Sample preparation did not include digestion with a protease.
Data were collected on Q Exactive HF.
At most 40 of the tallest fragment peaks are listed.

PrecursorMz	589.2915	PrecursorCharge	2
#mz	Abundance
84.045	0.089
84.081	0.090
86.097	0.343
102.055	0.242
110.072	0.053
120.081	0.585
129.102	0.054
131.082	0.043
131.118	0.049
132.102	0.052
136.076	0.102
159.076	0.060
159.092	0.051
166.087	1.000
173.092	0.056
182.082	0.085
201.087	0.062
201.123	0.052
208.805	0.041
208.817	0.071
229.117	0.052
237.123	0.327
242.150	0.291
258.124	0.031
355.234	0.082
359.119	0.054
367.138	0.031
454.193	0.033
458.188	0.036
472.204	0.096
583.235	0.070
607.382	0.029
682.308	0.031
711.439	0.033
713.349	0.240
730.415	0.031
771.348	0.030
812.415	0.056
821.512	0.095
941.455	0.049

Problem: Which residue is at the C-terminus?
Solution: Phenylalanine (F).

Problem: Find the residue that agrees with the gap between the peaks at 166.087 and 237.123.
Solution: That is a gap of 71.036, so it matches alanine (A) (residue mass 71.037).

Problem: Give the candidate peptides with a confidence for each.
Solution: LQIGADDVEAF - high

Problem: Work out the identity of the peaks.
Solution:
84.045  imm. E-H2O
86.097  imm. L/I
102.055  imm. E
120.081  imm. F
166.087  y1
173.092  internal-EA-CO
201.087  internal-EA
201.123  internal-VE-CO
229.117  internal-VE
237.123  y2
242.150  b2
355.234  b3
359.119  internal-GADD
713.349  b7
812.415  b8
941.455  b9

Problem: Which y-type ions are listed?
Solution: y1 and y2.

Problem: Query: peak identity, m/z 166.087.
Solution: Ion: y1. m/z: 166.087. Corresponds to the last residue (F), charge 1+.

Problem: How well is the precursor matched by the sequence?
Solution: Theory gives m/z 589.2904; the error is then +1.8 ppm.